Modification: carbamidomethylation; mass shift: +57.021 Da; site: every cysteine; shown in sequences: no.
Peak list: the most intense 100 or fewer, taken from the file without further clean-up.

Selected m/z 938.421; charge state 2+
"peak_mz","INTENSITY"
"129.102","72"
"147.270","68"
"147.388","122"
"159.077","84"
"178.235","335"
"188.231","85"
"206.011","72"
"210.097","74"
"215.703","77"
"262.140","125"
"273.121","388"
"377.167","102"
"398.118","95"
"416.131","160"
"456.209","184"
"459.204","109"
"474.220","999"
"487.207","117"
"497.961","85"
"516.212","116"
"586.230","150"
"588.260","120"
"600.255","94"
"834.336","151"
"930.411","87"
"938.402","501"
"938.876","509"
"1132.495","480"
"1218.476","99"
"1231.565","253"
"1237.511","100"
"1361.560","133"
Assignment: SANWWVANIDMNPN(+0.98)DK
Posterior probability: 99%
Not ruled out: -
Mods: deamidation on N14
Formula: C82H118N22O27S
Explained intensity: 52%
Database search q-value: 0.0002
From protein: Dihydropteridine reductase (LOC113505357, A0A7E5WUH9)
Residues: 25-40
Organism: Trichoplusia ni
Order not fixed by the main ion series: S1-A2, A7-I9, D10-M11, D15-K16
Fragment annotation:
* 129.10 = y1-H2O
* 159.08 = b2
* 262.14 = y2
* 273.12 = b3
* 377.17 = y3
* 456.21 = y4-H2O
* 459.20 = b4
* 474.22 = y4
* 487.21 = internal-NWW
* 588.26 = y5
* 834.34 = y7
* 1132.50 = y10
* 1231.57 = y11

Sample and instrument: Species in the dataset: Spodoptera frugiperda and Trichoplusia ni. Sample conditions: strain: High Five; material: cells; extract: tryptic peptides, high pH reversed-phase prefractionated; method: MaxQuant Andromeda peak list, HCD FTMS. Protease for the digest: trypsin. Processing: isotope clusters collapsed and converted to charge 1; other peaks left as measured.